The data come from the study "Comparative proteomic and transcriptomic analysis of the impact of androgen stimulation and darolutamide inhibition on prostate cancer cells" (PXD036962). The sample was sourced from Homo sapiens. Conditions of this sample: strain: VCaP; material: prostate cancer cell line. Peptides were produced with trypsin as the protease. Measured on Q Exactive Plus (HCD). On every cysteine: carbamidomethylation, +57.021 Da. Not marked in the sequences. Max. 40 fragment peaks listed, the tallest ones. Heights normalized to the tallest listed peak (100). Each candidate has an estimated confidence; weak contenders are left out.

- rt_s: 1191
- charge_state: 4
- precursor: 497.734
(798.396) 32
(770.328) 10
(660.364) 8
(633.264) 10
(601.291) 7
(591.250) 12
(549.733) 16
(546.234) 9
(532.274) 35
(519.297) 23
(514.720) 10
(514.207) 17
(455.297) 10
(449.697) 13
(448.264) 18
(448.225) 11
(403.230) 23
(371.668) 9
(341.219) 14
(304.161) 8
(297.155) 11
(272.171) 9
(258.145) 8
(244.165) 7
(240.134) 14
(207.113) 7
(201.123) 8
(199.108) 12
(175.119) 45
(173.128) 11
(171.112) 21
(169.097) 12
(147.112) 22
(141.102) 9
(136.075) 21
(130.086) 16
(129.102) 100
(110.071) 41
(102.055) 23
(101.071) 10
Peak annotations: y_1 at 175.119, y_2 at 304.161, y_3 at 403.230, y_4 at 532.274, y_5 at 660.364, b_4 at 546.234, b_5 at 633.264, b_6 at 770.328, b_7++ at 449.697, b_8++ at 514.207, b_9++ at 549.733, y_10-NH3++ at 601.291, b_10-H2O++ at 591.250, Imm-Q at 101.071, Imm-E at 102.055, Imm-H at 110.071
Ranked matches: {"RMEESHQEATEKEVER": 0.99}
Mods: none; Formula: C79H130N26O32S; Monoisotopic mass: 1986.9065 Da; Explained intensity: 41%; Cleavages seen: 11 of 15; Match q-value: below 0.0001; From protein: Non-structural maintenance of chromosomes element 4 homolog A (NSMCE4A, Q9NXX6); Taxon: Homo sapiens; Precursor neutral mass: 1986.907 Da